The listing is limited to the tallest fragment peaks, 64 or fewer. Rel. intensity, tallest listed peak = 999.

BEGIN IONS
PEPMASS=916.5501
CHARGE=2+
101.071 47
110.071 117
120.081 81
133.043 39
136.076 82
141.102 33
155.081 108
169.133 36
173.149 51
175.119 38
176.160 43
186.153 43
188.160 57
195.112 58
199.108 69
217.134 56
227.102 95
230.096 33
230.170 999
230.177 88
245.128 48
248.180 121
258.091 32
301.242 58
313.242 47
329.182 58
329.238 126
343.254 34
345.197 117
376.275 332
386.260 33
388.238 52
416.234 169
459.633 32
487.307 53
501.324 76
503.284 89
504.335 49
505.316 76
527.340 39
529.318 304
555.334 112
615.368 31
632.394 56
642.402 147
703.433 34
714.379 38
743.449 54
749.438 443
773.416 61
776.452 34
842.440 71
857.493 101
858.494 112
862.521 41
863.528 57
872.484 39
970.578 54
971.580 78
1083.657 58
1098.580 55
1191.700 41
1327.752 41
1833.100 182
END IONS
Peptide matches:
1. [+229.1629]-DALITNILPFEK[+229.1629] | 99%
Monoisotopic mass: 1831.0861 Da
Share of listed intensity explained: 53%
Neutral mass: 1831.086 Da
Residues the ladder does not order: P9-F10
Annotated peaks: 120.081 imm(F) | 230.170 cleaved tag | 329.182 int. ITN | 345.197 b1 | 376.275 y1 | 388.238 a2 | 416.234 b2 | 487.307 y2-H2O | 501.324 a3 | 505.316 y2 | 529.318 b3 | 642.402 b4 | 743.449 b5 | 749.438 y4 | 857.493 b6 | 862.521 y5 | 970.578 b7 | 1083.657 b8

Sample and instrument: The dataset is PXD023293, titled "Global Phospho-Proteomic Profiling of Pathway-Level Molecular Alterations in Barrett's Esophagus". Origin (species): Homo sapiens. The digesting enzyme was trypsin. The experiment used Q Exactive HF-X as its mass spectrometer. Peaks come from MaxQuant's processed lists, in which most multiply charged fragments are given as 1+.